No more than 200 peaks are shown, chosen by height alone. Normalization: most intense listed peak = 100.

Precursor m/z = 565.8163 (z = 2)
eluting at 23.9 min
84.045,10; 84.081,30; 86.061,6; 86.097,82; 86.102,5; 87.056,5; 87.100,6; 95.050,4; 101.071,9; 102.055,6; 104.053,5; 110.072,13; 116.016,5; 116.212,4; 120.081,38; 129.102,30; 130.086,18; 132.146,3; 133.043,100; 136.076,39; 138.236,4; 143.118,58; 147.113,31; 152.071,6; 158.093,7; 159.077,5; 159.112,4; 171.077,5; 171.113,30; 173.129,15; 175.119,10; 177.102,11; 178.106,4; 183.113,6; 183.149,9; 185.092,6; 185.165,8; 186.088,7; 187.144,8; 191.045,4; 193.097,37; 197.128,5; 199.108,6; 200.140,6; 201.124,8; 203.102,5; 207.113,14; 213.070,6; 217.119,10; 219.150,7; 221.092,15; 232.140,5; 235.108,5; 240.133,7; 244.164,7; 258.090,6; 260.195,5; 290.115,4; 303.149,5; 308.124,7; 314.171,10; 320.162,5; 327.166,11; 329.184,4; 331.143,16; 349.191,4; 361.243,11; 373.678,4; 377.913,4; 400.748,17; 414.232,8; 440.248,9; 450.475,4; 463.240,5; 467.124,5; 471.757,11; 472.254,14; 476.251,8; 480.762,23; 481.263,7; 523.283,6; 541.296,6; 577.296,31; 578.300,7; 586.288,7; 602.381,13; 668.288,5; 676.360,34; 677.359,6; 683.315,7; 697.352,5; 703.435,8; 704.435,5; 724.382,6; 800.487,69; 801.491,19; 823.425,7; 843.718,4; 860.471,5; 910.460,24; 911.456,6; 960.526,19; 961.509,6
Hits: {"AVC(cam)PTGAITIK": "99%"}
Formula: C49H87N13O15S
Calculated mass: 1129.6165 Da
Precursor mass error: +1.3 ppm
Matched intensity: 50%
Cleavages seen: 7 of 10
From protein: Hydrogenase, Fe-only (ANACAC_01601, B0MDF8)
Residues: 150-160
Taxon: Anaerostipes caccae
Measured neutral mass: 1129.618 Da
Annotated peaks: K-NH3 immonium at 84.081, L/I immonium at 86.097, L/I immonium 13C at 87.100, y1-H2O at 129.102, y1-NH3 at 130.086, C(cam) immonium at 133.043, a2 at 143.118, y1 at 147.113, b2 at 171.113, y2 at 260.195, a3 at 303.149, int. PTGA at 327.166, b3 at 331.143, y3 at 361.243, y8^2 at 400.748, int. PTGAI at 440.248, y9-H2O^2 at 471.757, y9-NH3^2 at 472.254, y9^2 at 480.762, y9^2 13C at 481.263, int. PTGAIT at 541.296, y6 at 602.381, y7 at 703.435, y7 13C at 704.435, y8 at 800.487, y8 13C at 801.491, y9 at 960.526

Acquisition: The study's record names Anaerostipes caccae and Pseudoramibacter alactolyticus. Conditions of this sample: material: cells; time: mid-exponential phase. The peptides result from digestion with trypsin. Spectra from Q Exactive, fragmentation method HCD.